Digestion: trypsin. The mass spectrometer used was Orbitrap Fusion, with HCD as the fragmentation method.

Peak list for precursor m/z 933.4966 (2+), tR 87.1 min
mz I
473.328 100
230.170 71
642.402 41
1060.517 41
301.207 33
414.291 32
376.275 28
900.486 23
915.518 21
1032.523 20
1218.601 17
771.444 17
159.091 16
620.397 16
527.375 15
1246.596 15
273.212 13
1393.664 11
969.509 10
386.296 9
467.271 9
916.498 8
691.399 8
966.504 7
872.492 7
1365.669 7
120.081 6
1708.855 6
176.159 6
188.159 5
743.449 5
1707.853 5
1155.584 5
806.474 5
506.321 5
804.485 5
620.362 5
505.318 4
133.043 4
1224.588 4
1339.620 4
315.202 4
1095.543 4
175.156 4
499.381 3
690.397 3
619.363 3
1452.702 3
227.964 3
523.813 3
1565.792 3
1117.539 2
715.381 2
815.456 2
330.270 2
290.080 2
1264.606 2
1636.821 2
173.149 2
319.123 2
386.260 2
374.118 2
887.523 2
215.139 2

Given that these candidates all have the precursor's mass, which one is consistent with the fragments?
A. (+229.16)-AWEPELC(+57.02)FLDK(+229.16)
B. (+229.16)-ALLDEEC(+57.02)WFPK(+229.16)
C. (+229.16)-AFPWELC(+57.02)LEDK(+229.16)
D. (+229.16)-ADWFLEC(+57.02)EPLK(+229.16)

B ((+229.16)-ALLDEEC(+57.02)WFPK(+229.16)). b and y ions matched in the spectrum: 3 for A, 19 for B, 3 for C and 3 for D.

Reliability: confident, 99%
Identified fragments:
- y1+, 376.28
- y2+, 473.33
- y3+, 620.40
- y4+, 806.47
- y5+, 966.50
- y6+, 1095.54
- y7+, 1224.59
- y8+, 1339.62
- y9+, 1452.70
- y10+, 1565.79
- b1+, 301.21
- b2+, 414.29
- b3+, 527.38
- b4+, 642.40
- b5+, 771.44
- b6+, 900.49
- b7+, 1060.52
- b8+, 1246.60
- b9+, 1393.66
- a1+, 273.21
- a2+, 386.30
- a3+, 499.38
- a5+, 743.45
- a6+, 872.49
- a7+, 1032.52
- a8+, 1218.60
- a9+, 1365.67
- internal EC(+57.02), 290.08
- internal DEE, 374.12
- immonium F, 120.08
- immonium C(cam), 133.04
- immonium W, 159.09
- cleaved tag, 230.17